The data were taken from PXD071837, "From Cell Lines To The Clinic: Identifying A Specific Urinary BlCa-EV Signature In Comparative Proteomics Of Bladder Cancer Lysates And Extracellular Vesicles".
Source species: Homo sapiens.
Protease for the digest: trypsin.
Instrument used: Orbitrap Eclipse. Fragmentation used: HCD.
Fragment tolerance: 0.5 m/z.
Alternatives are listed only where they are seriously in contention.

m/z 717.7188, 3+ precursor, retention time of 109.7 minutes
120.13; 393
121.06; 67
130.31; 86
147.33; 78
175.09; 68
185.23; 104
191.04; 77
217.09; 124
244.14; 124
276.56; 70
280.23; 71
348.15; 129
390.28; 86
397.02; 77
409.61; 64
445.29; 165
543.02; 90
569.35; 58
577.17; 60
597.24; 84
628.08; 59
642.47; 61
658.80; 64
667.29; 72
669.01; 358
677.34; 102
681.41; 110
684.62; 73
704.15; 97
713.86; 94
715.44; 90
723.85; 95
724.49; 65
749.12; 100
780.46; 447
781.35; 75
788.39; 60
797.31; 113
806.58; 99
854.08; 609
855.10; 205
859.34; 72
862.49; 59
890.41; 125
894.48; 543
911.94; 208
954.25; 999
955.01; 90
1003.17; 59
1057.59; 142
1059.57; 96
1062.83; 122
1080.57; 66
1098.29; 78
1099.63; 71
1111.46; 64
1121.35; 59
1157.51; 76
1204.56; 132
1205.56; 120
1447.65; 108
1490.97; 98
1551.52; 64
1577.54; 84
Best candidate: FPSLFINQFYPRPGTPAAK
Match confidence: confident, 99%
Modified residues: none | Calculated monoisotopic mass: 2150.1313 Da | Mass error: +1.5 ppm | Explained intensity: 53% | Cleavages seen: 11 of 18 | Protein: Threonylcarbamoyladenosine tRNA methylthiotransferase (CDKAL1, Q5VV42) | Position in protein: 386-404 | Observed mass: 2150.135 Da | Residues the ladder does not order: F1-P2, S3-L4, R12-G14, T15-A18
What each peak is: 120.13 = imm F, 147.33 = y1+, 217.09 = a2+, 244.14 = y5++, 445.29 = b4+, 667.29 = y12++, 669.01 = y18+++ or b11-H2O++, 677.34 = a6+, 723.85 = y13++, 780.46 = y14++, 797.31 = y8+, 854.08 = y15++, 894.48 = y9+, 954.25 = y17++, 1057.59 = y10+, 1204.56 = y11+, 1205.56 = y11+ iso1